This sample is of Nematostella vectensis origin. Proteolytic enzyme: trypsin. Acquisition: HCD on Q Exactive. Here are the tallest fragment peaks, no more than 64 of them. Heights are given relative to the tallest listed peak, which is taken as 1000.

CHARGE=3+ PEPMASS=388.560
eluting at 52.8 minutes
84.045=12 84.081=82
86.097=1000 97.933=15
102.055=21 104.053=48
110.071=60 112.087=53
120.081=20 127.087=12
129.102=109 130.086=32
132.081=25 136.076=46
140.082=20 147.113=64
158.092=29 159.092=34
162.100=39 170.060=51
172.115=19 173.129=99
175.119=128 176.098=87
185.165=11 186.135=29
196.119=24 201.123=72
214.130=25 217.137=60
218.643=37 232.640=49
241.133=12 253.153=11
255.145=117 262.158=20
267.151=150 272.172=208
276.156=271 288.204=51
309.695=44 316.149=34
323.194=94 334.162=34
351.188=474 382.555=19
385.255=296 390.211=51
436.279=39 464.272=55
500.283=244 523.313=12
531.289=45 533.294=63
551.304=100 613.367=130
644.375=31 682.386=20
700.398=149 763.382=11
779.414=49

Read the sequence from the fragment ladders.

Precursor m/z 388.560, charge 3+, neutral mass 1162.658 Da.

y ions, from the C-terminus, starting at water plus a proton (19.018):
y1 175.119: +156.101 = R
y2 272.172: +97.053 = P
y3 385.255: +113.083 = L/I
y4 500.283: +115.028 = D
y5 613.367: +113.084 = L/I
y6 700.398: +87.031 = S
End of the y ladder to MH+: 463.27 = a gap that this step does not resolve

b ladder, read from the N-terminal end, beginning with a proton (1.007):
b1 214.130: +213.123 = R with the terminal +57.02
b2 351.188: +137.058 = H
b3 464.272: +113.084 = L/I
b4 551.304: +87.032 = S
b6 779.414: +228.110 = a gap that could be D + L/I, or E + V, or M + P
From the end of the b ladder to the whole peptide (MH+, less water): 366.24 = a gap that this step does not resolve

[+57.0215]-RHISLDIPR, calculated mass 1162.657 Da, is the peptide that was matched. The mass differences alone cannot distinguish L from I.

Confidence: 0.85
Peak identities:
Imm-L/I 86.10
Imm-H 110.07
Imm-R-NH3 112.09
y1-NH3 158.09
internal IS-CO 173.13
y1 175.12
b2++ 176.10
a1 186.14
internal IS 201.12
b1 214.13
b3++ 232.64
y2-NH3 255.15
b4-H2O++ 267.15
y2 272.17
b4++ 276.16
internal SLD 316.15
a2 323.19
b2-NH3 334.16
b2 351.19
parent-H2O+++ 382.56
y3 385.26
b6++ 390.21
a3 436.28
b3 464.27
y4 500.28
a4 523.31
b4-H2O 533.29
b4 551.30
y5 613.37
y6-H2O 682.39
y6 700.40
b6 779.41